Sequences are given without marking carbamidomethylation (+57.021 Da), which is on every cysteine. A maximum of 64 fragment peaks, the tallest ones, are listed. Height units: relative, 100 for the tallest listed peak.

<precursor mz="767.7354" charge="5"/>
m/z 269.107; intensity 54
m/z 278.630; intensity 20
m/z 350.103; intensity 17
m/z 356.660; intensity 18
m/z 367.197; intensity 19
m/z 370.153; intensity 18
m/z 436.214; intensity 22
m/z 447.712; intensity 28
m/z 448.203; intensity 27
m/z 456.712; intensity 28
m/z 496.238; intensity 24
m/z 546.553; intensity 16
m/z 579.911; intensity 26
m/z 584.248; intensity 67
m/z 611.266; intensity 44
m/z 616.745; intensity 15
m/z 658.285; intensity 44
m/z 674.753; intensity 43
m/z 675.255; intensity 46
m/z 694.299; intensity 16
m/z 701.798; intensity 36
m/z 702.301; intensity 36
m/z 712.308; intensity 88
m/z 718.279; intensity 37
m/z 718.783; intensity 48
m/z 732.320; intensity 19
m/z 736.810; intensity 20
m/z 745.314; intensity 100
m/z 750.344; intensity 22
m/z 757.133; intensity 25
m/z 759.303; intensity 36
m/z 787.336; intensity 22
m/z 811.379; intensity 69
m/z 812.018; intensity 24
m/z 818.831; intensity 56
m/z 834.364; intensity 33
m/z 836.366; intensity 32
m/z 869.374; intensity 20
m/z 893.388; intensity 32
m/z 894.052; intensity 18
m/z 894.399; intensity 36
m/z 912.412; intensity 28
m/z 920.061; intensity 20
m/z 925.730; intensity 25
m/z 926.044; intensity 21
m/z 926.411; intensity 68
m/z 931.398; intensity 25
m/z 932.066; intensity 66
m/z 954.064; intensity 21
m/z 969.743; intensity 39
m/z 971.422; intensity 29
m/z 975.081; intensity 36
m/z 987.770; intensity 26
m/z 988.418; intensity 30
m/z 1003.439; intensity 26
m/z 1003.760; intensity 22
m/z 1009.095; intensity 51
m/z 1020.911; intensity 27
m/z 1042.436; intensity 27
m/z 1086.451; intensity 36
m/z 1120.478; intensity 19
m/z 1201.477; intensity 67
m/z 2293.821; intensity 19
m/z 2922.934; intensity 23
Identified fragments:
436.214	y4
834.364	y8
971.422	y9
658.285	y12²⁺
701.798	y13²⁺
745.314	y14²⁺
818.831	y15²⁺
869.374	y16²⁺
579.911	y16³⁺
1120.478	y22²⁺
812.018	y24³⁺
931.398	y28³⁺
975.081	y29³⁺
269.107	b2
370.153	b3
584.248	b5
712.308	b6
356.660	b6²⁺
811.379	b7
912.412	b8
456.712	b8²⁺
278.630	y5-NH3²⁺
736.810	y14-NH3²⁺
694.299	b6-H2O
894.399	b8-H2O
447.712	b8-H2O²⁺
448.203	b8-NH3²⁺
702.301	y13²⁺ isotope
Putative peptide: MHTDVQVTMDTAAGHTVSGGTTM[Oxidation]SSSEQHSSSHSSSR - very likely
Modified residues: oxidation on M23
Formula: C149H240N50O63S3
Calculated mass: 3833.6275 Da
Bond coverage: 17 of 36
Protein's organism: Ramazzottius varieornatus
Residues whose order the peaks leave open: M1-H2, D4-V5, D10-A13, G14-H15, T16-T21, S26-Q28, S30-H33, S34-R37

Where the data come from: The study covers Ramazzottius varieornatus and Hypsibius exemplaris. Experimental condition: material: storage cells; treatment: starved 48 h. Proteolysis was carried out with trypsin. Peptides were fragmented with HCD and the spectra were recorded on Orbitrap Exploris 480.